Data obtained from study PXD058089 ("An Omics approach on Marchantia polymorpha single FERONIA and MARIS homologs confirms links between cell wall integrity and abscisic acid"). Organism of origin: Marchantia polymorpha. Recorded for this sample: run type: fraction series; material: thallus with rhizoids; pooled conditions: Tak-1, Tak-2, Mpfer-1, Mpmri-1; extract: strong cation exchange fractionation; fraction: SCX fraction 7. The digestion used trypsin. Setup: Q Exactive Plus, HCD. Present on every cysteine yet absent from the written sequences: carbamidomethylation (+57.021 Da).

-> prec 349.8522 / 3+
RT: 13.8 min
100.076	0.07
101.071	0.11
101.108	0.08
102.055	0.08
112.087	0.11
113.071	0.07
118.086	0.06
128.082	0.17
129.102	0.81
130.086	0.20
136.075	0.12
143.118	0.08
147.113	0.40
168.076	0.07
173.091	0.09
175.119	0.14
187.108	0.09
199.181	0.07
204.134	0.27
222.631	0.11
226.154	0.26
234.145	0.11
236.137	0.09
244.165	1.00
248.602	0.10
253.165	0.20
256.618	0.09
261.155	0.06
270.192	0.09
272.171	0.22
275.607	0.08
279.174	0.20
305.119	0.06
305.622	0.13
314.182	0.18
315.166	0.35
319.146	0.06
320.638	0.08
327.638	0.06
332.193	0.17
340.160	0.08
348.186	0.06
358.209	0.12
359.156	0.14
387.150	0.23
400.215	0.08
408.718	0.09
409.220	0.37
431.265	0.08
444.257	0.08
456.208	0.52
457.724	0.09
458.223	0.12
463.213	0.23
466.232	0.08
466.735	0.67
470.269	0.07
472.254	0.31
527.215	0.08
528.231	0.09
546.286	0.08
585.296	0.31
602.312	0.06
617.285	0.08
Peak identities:
y1+ 147.113
y2+ 234.145
y3+ 348.186
y4+ 463.213
b2+ 270.192
b4+ 472.254
y1-H2O+ 129.102
y1-NH3+ 130.086
b2-NH3+ 253.165
a4+ 444.257
Imm-K 101.108
Imm-R-NH3 112.087
Top hit: IRDSLDNSK, probability 90%
Modifications: none
Monoisotopic mass: 1046.5356 Da
Backbone bonds with an ion: 6 of 8
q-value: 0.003
Observed mass: 1046.535 Da